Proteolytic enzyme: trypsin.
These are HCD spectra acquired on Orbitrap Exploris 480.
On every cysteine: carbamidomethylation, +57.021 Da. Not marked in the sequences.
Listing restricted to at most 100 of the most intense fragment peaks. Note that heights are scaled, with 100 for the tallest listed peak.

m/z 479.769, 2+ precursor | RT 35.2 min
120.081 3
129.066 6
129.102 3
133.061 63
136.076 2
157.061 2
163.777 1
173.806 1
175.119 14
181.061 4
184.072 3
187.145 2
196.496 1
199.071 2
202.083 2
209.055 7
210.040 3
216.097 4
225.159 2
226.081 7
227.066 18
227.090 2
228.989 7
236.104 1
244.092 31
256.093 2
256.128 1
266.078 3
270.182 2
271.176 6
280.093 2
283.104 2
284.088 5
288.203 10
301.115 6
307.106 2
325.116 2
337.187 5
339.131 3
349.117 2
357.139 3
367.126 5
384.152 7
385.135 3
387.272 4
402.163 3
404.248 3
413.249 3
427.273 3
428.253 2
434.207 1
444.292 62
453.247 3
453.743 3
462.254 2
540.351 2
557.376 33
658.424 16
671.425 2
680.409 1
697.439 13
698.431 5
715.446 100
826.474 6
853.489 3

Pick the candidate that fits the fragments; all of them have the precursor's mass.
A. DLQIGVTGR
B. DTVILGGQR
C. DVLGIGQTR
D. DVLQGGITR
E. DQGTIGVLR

E, which is DQGTIGVLR.

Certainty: 99%
Assigned peaks:
y1	175.119
a2	216.097
b2-H2O	226.081
b2-NH3	227.066
b2	244.092
int(IGV)	270.182
y2-NH3	271.176
b3-H2O	283.104
b3-NH3	284.088
y2	288.203
b3	301.115
b4-H2O	384.152
b4-NH3	385.135
y3	387.272
b4	402.163
y8-H2O 2+	413.249
y4	444.292
y5-NH3	540.351
y5	557.376
y6	658.424
y7-H2O	697.439
y7	715.446
y8-NH3	826.474